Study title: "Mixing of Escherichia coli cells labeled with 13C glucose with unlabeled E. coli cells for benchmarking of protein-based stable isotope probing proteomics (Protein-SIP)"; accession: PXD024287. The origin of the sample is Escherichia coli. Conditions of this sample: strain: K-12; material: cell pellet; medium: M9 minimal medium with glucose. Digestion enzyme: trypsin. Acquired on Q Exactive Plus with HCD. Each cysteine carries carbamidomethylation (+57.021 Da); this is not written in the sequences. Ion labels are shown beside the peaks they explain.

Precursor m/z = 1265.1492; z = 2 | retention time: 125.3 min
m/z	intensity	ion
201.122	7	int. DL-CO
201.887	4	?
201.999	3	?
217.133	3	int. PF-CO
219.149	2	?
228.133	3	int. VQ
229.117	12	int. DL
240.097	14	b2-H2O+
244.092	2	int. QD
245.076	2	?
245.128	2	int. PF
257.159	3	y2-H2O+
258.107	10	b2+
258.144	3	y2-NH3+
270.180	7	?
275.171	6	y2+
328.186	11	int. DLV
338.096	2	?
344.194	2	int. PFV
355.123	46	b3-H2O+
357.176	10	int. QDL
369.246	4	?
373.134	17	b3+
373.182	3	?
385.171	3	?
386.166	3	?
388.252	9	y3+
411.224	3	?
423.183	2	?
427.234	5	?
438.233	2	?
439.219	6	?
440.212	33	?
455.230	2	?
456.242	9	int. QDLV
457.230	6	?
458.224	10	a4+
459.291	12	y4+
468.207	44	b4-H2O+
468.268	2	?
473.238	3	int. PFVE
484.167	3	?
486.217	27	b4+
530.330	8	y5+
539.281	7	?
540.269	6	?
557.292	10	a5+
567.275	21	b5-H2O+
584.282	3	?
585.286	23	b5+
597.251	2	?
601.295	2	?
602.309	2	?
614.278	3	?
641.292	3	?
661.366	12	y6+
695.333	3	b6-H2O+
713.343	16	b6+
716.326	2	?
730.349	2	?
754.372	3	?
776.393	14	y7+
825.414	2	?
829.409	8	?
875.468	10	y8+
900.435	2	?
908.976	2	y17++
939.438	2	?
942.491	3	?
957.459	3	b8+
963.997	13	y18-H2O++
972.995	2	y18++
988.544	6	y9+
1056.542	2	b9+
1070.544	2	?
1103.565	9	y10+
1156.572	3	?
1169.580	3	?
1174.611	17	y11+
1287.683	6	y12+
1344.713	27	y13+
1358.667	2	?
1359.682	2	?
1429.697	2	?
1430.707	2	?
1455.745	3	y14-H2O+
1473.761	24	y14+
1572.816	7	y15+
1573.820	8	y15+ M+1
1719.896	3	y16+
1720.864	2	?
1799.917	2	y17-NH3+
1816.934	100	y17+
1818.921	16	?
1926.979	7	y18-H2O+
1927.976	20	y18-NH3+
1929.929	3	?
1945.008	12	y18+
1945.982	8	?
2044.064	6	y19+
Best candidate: EQDLVQPFVEGLADIVDMAAIQK
Match confidence: very high
Modifications: none
Molecular formula: C112H181N27O37S
Matched intensity: 77%
Bonds covered: 20 of 22
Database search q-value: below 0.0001
Source protein: Phosphoglucomutase (pgm, P36938)
Position in protein: 204-226
Observed mass: 2528.284 Da
Residues the ladder does not order: E1-Q2, Q22-K23